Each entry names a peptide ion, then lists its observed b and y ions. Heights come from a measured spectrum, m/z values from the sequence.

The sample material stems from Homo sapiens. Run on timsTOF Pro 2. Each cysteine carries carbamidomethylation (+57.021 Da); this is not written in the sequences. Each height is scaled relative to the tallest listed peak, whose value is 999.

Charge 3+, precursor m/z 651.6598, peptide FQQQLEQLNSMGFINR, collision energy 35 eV
```
[938.451, 999] <y8>
[606.336, 847] <y5>
[402.246, 694] <y3>
[276.134, 660] <b2>
[902.437, 576] <b7>
[1051.535, 550] <y9>
[549.314, 533] <y4>
[903.452, 423] <y15^2>
[532.251, 406] <b4>
[775.393, 390] <y13^2>
[711.364, 364] <y12^2>
[774.378, 339] <b6>
[645.336, 262] <b5>
[824.408, 229] <y7>
[1216.596, 203] <b10>
[737.376, 195] <y6>
```

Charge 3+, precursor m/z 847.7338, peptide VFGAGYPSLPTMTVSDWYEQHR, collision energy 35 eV
```
[973.957, 999] <y16^2>
[1148.029, 714] <y20^2>
[1055.489, 676] <y17^2>
[312.178, 631] <y2>
[1649.738, 586] <y13>
[732.342, 526] <y5>
[304.166, 458] <b3>
[1219.549, 383] <y9>
[1120.481, 376] <y8>
[918.422, 353] <y6>
[1083.999, 353] <y18^2>
[595.287, 308] <b6>
[1033.449, 263] <y7>
[692.340, 203] <b7>
[1119.518, 195] <y19^2>
```

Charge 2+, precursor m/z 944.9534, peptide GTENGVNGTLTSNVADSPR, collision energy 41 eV
```
[946.459, 999] <y9>
[272.172, 819] <y2>
[474.231, 802] <y4>
[545.268, 692] <y5>
[845.411, 683] <y8>
[644.336, 563] <y6>
[558.252, 546] <b6>
[672.295, 504] <b7>
[459.183, 495] <b5>
[1331.655, 444] <y13>
[1044.496, 393] <b11>
[1059.543, 248] <y10>
[1217.612, 77] <y12>
```